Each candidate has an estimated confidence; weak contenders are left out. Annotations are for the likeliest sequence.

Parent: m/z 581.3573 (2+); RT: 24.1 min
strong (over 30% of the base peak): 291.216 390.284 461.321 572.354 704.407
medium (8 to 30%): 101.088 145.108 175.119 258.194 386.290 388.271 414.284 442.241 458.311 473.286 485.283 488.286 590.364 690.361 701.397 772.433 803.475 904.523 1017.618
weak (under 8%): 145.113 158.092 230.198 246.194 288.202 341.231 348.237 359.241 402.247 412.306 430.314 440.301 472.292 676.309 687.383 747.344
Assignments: 291.216 y1, 390.284 y2, 461.321 y3, 590.364 y4, 704.407 y5, 803.475 y6, 904.523 y7, 258.194 b1, 359.241 b2, 458.311 b3, 572.354 b4, 701.397 b5, 772.433 b6, 687.383 y5-NH3, 341.231 b2-H2O, 440.301 b3-H2O, 230.198 a1, 430.314 a3, 145.108 whole tag
Candidate: [+144.1021]-LTVNEAVK[+144.1021]
Chance of being right: 0.99
Also possible: -
Modified residues: an iTRAQ 4-plex tag on the N-terminus and an iTRAQ 4-plex tag on K8 | Chemical formula: C46[13C]6H92N12[15N]2O15 | Theoretical neutral mass: 1160.7009 Da | Mass error: -0.7 ppm | Matched intensity: 69% | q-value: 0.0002 | Protein: Plectin (PLEC, Q15149) | Neutral mass: 1160.700 Da | Order not fixed by the main ion series: none

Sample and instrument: The sample was sourced from Homo sapiens. The sample: material: brain vessel tissue; groups in itraq mix: control and three intracranial aneurysm subgroups (pooled). Digestion of the proteins employed trypsin. The instrument was LTQ Orbitrap, and the fragmentation method was HCD.